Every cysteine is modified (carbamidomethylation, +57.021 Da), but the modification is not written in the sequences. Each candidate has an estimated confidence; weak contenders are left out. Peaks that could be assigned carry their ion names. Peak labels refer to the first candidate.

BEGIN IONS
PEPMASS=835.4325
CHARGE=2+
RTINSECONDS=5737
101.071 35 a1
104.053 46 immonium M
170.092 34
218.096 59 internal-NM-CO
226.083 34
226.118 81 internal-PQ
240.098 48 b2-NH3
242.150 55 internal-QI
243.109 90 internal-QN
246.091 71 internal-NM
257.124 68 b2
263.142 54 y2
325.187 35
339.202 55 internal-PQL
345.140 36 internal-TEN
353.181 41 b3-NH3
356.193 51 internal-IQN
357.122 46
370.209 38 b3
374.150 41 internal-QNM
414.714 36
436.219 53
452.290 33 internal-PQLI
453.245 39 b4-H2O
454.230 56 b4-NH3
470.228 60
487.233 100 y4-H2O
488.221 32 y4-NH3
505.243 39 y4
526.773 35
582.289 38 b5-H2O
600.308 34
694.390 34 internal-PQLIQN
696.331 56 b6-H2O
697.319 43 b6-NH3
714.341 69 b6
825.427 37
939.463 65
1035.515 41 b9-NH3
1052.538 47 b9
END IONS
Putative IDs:
1. QQITENPQLIQNML (prob. 99%)
Formula: C71H120N20O24S | Mass error: -0.0 ppm | Share of listed intensity explained: 76% | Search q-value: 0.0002 | Species: Homo sapiens | Precursor neutral mass: 1668.850 Da

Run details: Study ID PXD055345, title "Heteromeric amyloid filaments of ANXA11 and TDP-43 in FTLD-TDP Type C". The analysed material came from Homo sapiens. Recorded for this sample: material: prefrontal cortex, sarkosyl-insoluble filament extract; clinical group: FTLD-TDP type C; extract: sarkosyl-insoluble, chymotrypsin digest; fraction: 3. For digestion, chymotrypsin was used. MS2 spectra: HCD, acquired on Q Exactive Plus.